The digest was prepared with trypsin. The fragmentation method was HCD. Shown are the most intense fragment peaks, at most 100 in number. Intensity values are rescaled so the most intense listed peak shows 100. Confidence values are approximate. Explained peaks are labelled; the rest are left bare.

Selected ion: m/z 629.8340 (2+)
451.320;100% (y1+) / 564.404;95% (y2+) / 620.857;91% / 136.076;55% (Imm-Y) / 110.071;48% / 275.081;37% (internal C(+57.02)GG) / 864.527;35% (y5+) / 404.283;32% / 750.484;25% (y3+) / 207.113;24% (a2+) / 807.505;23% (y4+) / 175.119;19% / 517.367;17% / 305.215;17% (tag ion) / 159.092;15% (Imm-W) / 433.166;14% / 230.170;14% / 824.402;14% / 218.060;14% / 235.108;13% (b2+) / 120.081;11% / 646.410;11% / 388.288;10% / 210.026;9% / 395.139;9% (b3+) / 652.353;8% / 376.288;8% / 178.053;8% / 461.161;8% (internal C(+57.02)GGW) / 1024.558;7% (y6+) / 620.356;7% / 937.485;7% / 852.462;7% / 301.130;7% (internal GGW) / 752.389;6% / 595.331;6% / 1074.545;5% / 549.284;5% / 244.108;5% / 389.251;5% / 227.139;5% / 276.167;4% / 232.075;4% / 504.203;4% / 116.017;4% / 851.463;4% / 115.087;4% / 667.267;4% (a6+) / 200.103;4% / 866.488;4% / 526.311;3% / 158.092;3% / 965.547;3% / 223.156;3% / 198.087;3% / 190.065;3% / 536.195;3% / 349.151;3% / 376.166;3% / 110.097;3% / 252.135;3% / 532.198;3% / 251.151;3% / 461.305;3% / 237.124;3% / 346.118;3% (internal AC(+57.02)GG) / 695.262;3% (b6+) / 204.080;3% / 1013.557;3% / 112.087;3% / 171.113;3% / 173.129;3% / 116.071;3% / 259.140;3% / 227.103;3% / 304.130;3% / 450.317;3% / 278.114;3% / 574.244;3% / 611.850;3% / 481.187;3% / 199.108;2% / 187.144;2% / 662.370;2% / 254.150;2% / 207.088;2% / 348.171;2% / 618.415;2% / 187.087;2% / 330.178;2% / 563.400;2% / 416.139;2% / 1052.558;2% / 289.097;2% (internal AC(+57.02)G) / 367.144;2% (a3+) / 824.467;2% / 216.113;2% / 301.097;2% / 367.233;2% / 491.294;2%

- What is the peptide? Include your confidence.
  YAC(+57.02)GGWLK(+304.21)
ID confidence: very strong, 98%

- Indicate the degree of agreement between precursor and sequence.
  By calculation the m/z is 629.8323, which means an error of +2.7 ppm.

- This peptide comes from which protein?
  Neprilysin (Mme, Q61391, Mus musculus), residues 86 to 93 (not unique: other genes encoding it, 1).

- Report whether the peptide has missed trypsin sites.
  Count: 0.

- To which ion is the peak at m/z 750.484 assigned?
  The peak at m/z 750.484 comes from y3+, that is, the last 3 residues (WLK), charge 1+.